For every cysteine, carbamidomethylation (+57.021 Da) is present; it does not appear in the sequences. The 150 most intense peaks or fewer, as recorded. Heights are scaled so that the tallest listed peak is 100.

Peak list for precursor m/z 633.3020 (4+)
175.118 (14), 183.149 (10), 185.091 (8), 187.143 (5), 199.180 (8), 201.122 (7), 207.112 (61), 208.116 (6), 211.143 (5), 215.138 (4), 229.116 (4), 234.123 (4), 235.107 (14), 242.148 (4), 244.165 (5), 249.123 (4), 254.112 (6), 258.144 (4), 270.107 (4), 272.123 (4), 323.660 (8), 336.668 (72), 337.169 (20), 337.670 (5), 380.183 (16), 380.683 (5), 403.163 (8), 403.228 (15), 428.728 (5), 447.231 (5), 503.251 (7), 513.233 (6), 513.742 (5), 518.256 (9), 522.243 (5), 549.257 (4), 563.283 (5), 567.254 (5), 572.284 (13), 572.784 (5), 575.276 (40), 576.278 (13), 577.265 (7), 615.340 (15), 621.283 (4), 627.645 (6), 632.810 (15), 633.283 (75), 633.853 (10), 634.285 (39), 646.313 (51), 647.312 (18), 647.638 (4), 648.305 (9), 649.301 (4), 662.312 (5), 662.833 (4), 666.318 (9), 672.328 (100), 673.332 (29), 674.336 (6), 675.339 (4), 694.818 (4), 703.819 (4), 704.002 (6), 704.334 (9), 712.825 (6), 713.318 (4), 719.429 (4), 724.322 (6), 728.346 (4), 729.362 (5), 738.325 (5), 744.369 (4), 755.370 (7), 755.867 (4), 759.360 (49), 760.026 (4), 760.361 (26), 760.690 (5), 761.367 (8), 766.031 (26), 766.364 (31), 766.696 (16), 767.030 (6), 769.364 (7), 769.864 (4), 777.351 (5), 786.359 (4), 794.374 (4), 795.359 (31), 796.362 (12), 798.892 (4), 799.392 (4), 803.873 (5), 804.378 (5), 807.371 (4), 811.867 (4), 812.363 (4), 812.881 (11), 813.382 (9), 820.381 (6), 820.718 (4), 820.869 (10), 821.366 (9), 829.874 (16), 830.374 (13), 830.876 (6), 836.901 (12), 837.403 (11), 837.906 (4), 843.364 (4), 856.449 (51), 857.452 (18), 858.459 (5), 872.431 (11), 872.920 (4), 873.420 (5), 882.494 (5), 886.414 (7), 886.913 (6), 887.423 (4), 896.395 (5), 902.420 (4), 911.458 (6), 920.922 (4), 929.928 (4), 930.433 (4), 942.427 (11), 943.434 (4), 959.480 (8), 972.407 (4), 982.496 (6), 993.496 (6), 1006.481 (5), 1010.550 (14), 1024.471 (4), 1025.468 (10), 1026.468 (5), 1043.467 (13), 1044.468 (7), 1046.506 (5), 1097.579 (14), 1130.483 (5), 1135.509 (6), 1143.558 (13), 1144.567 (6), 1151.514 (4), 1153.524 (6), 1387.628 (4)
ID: AYWGLHDEASKEPSSISPGDVER, confident
Mass error: +0.7 ppm
Bonds covered: 17 of 22
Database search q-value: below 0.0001
Residues the ladder does not order: G4-H6, D7-E8, K11-E12, V21-E22
Peak annotations: 175.118 [y1], 403.228 [y3], 518.256 [y4], 575.276 [y5], 672.328 [y6], 336.668 [y6++], 759.360 [y7], 380.183 [y7++], 959.480 [y9], 1046.506 [y10], 1143.558 [y11], 572.284 [y11++], 744.369 [y14++], 704.002 [y20+++], 766.031 [y21+++], 820.381 [y22+++], 235.107 [b2], 728.346 [b6], 972.407 [b8], 1130.483 [b10], 1387.628 [b12], 786.359 [b14++], 829.874 [b15++], 886.414 [b16++], 929.928 [b17++], 621.283 [b11-NH3++], 777.351 [b14-H2O++], 820.869 [b15-H2O++], 920.922 [b17-H2O++], 207.112 [a2], 185.091 [internal PS], 201.122 [internal SI], 229.116 [internal VE], 254.112 [internal PSS-H2O], 258.144 [internal KE], 270.107 [internal PGD], 272.123 [internal PSS], 208.116 [a2 M+1], 337.169 [y6++ M+1], 337.670 [y6++ M+2], 380.683 [y7++ M+1], 572.784 [y11++ M+1], 576.278 [y5 M+1], 673.332 [y6 M+1], 674.336 [y6 M+2], 675.339 [y6 M+3], 704.334 [y20+++ M+1], 760.361 [y7 M+1], 761.367 [y7 M+2], 766.364 [y21+++ M+1], 766.696 [y21+++ M+2], 767.030 [y21+++ M+3], 820.718 [y22+++ M+1], 821.366 [b15-H2O++ M+1], 830.374 [b15++ M+1], 830.876 [b15++ M+2], 886.913 [b16++ M+1], 887.423 [b16++ M+2], 930.433 [b17++ M+1], 1144.567 [y11 M+1]

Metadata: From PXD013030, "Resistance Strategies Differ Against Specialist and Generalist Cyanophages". Experimental condition: organism: Synechococcus; treatment: cyanophage infection. The peptides result from digestion with trypsin. Instrument: Q Exactive; fragmentation: HCD.